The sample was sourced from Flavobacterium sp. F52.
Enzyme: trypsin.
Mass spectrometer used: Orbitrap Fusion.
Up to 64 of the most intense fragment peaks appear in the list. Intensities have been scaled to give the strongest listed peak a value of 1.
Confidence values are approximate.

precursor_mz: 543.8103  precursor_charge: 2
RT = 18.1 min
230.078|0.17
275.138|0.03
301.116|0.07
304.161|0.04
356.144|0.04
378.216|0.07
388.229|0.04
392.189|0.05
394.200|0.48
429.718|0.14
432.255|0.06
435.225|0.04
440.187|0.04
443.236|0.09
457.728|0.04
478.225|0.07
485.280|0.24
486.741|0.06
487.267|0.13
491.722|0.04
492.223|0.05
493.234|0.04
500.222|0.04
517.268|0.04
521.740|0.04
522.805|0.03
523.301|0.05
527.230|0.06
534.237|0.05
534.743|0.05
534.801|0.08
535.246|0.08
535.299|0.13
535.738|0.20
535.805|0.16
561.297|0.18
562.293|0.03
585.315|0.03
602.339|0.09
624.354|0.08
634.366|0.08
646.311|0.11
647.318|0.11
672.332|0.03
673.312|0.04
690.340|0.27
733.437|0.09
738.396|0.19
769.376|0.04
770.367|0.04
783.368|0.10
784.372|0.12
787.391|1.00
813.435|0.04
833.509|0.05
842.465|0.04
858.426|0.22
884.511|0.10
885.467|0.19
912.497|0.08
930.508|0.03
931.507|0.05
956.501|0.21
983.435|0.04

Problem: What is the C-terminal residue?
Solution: R, arginine.

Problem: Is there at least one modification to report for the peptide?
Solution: No modifications to list.

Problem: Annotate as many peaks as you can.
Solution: 378.22 [y6 2+]; 388.23 [y3]; 443.24 [y7-NH3 2+]; 485.28 [y4]; 487.27 [y8 2+]; 534.80 [precursor-H2O 2+]; 535.30 [precursor-NH3 2+]; 535.81 [precursor-NH3 2+ 13C]; 585.32 [b5-NH3]; 602.34 [b5]; 624.35 [y5-NH3]; 738.40 [y6-NH3]; 813.44 [b7]; 884.51 [a8]; 885.47 [y7-NH3]; 912.50 [b8]; 956.50 [y8-NH3]

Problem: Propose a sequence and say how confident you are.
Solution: IAFNRPNVR, 99%